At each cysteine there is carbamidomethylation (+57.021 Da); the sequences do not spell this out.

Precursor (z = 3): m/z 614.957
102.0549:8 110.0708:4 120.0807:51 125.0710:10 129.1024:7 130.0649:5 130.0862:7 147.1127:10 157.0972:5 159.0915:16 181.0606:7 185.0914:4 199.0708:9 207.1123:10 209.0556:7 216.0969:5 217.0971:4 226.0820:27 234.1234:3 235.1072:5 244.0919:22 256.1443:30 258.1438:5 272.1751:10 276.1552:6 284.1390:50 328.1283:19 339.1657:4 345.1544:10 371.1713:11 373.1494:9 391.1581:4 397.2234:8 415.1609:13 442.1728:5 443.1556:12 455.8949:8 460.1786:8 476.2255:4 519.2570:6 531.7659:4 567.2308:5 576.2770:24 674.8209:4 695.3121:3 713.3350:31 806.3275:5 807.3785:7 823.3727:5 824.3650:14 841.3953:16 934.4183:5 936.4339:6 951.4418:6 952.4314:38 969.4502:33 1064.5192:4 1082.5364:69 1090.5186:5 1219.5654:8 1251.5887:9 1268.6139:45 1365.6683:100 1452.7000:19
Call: ENFSPWIQQHGGWEK
Conf.: 0.99
PTMs: none; Elemental formula: C85H115N23O24; Calculated monoisotopic mass: 1841.8485 Da; Intensity explained: 81%; Cleavages seen: 12 of 14; Precursor neutral mass: 1841.849 Da; Residues whose order the peaks leave open: E1-N2, G12-W13
Fragment matches:
* 102.0549 = a1
* 110.0708 = imm. H
* 120.0807 = imm. F
* 129.1024 = y1-H2O
* 130.0862 = y1-NH3
* 147.1127 = y1
* 157.0972 = internal SP-CO
* 159.0915 = imm. W
* 185.0914 = internal SP
* 207.1123 = internal FS-CO
* 216.0969 = a2
* 217.0971 = internal FS-H2O
* 226.0820 = b2-H2O
* 235.1072 = internal FS
* 244.0919 = b2
* 256.1443 = internal PW-CO
* 258.1438 = y2-H2O
* 276.1552 = y2
* 284.1390 = internal PW
* 371.1713 = internal SPW
* 373.1494 = b3-H2O
* 391.1581 = b3
* 397.2234 = internal PWI
* 460.1786 = b4-H2O
* 476.2255 = y8-H2O^2
* 519.2570 = y4
* 576.2770 = y5
* 674.8209 = y11-NH3^2
* 713.3350 = y6
* 824.3650 = y7-NH3
* 841.3953 = y7
* 951.4418 = y8-H2O
* 952.4314 = y8-NH3
* 969.4502 = y8
* 1064.5192 = y9-H2O
* 1082.5364 = y9
* 1251.5887 = y10-NH3
* 1268.6139 = y10
* 1365.6683 = y11
* 1452.7000 = y12

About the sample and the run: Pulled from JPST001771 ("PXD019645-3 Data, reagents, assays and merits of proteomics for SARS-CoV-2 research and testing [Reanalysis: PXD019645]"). Sample details: material: cells. Proteolytic enzyme: trypsin. Analysis was carried out on Orbitrap Fusion Lumos.